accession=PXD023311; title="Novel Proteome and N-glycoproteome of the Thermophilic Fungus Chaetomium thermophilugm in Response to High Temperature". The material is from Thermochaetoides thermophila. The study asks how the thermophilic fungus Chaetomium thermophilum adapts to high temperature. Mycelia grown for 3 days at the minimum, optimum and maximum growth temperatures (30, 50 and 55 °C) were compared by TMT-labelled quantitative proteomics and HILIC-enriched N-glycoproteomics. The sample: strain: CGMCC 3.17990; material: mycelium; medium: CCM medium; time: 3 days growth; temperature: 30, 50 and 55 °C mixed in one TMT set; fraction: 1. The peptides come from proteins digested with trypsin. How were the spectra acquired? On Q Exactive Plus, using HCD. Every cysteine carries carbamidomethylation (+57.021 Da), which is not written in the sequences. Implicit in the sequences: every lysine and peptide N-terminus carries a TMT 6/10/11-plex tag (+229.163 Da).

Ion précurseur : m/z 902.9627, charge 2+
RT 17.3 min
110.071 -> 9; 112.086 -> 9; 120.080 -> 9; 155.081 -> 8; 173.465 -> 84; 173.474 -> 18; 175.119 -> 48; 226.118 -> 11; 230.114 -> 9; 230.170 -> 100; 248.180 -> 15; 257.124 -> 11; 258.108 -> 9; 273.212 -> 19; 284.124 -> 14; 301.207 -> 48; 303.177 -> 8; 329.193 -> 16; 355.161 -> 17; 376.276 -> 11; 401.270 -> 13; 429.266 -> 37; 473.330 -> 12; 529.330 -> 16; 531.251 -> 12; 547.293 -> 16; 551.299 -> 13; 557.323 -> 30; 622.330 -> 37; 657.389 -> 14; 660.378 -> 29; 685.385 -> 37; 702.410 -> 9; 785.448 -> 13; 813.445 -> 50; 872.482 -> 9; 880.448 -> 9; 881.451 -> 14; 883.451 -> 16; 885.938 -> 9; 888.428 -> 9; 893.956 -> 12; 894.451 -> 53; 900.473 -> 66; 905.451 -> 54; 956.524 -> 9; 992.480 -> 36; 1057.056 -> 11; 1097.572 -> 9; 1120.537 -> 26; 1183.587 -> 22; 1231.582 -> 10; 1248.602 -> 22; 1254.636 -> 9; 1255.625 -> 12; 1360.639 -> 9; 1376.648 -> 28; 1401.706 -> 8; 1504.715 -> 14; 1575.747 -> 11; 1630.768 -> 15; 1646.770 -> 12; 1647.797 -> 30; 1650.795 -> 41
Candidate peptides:
- AQQQQSPGEAFTQR	0.99
Modified residues: only the fixed ones
Bonds covered: 11 of 13
Protein match: ENTH domain-containing protein (CTHT_0042580, G0SAK2)
Organism: Chaetomium thermophilum
Residues whose order the peaks leave open: P7-E9
Fragment matches: 112.086 (imm R-NH3) | 120.080 (imm F) | 155.081 (int(PG)) | 175.119 (y1) | 230.114 (int(TQ)) | 230.170 (whole tag) | 257.124 (int(QQ)) | 258.108 (int(GEA)) | 273.212 (a1) | 284.124 (int(PGE)) | 301.207 (b1) | 303.177 (y2) | 355.161 (int(PGEA)) | 401.270 (a2) | 429.266 (b2) | 529.330 (a3) | 551.299 (y4) | 557.323 (b3) | 622.330 (y5) | 657.389 (a4) | 685.385 (b4) | 785.448 (a5) | 813.445 (b5) | 872.482 (a6) | 883.451 (b6-NH3) | 888.428 (y8-NH3) | 893.956 (parent-H2O(2+)) | 894.451 (parent-NH3(2+)) | 900.473 (b6) | 905.451 (y8) | 992.480 (y9) | 1120.537 (y10) | 1183.587 (b9) | 1231.582 (y11-NH3) | 1248.602 (y11) | 1254.636 (b10) | 1376.648 (y12) | 1401.706 (b11) | 1504.715 (y13)